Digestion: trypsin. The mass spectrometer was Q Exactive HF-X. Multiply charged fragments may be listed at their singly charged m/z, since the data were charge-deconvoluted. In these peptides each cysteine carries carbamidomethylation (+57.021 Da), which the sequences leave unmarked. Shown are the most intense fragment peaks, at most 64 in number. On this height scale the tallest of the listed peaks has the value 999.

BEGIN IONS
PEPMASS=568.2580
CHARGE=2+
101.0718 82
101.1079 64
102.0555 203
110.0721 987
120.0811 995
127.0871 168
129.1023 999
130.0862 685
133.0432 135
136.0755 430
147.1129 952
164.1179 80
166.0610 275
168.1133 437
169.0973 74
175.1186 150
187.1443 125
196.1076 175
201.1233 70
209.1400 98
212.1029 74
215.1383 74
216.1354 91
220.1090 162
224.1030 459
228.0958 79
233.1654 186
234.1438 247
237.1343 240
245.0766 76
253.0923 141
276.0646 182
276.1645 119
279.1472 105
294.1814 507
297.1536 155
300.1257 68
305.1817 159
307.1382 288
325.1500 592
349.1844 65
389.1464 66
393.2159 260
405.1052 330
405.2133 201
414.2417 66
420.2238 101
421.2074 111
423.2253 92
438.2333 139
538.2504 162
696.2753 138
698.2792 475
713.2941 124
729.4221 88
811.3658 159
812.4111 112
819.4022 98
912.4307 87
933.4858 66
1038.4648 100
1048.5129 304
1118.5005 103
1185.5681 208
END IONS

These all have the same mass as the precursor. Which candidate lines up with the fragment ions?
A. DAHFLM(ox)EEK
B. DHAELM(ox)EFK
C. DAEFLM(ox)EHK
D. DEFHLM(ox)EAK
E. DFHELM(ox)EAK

B
Matches (b and y ions) = 1 for A, 5 for B, 1 for C, 2 for D and 1 for E.

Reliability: 95%
Peak identities: y1-H2O at 129.1023, imm(F) at 120.0811, imm(H) at 110.0721, y1 at 147.1129, y1-NH3 at 130.0862, y2 at 294.1814, imm(E) at 102.0555, y3-H2O at 405.2133, b2 at 253.0923, b6 at 713.2941, y3 at 423.2253, imm(K) at 101.1079